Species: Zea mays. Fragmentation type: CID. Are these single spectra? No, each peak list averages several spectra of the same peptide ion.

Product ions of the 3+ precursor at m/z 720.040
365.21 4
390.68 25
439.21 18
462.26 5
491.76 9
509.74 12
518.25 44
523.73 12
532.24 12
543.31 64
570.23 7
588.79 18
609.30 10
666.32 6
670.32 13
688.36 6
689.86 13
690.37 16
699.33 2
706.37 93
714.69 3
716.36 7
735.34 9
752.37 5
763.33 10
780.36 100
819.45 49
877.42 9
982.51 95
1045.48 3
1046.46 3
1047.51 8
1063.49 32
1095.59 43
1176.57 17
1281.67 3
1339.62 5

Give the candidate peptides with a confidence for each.
PIGPPM[+15.9949]GNPWIYLYPEGLK - 99%

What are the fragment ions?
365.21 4 b4
390.68 25 none
439.21 18 none
462.26 5 b5
491.76 9 y8++
509.74 12 none
518.25 44 none
523.73 12 none
532.24 12 none
543.31 64 y5
570.23 7 none
588.79 18 none
609.30 10 b6
666.32 6 b7
670.32 13 none
688.36 6 y6-H2O
689.86 13 y11++
690.37 16 y11++ 13C
699.33 2 none
706.37 93 y6
714.69 3 none
716.36 7 b8-CH4SO
735.34 9 none
752.37 5 a8
763.33 10 b8-NH3
780.36 100 b8
819.45 49 y7
877.42 9 b9
982.51 95 y8
1045.48 3 b10-H2O
1046.46 3 b10-NH3
1047.51 8 none
1063.49 32 b10
1095.59 43 y9
1176.57 17 b11
1281.67 3 y10
1339.62 5 b12

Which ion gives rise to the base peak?
The annotation at m/z 780.36 is b8, which stands for the first 8 residues (PIGPPMGN), charge 1+.

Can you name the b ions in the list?
b4, b5, b6, b7, b8, b9, b10, b11 and b12.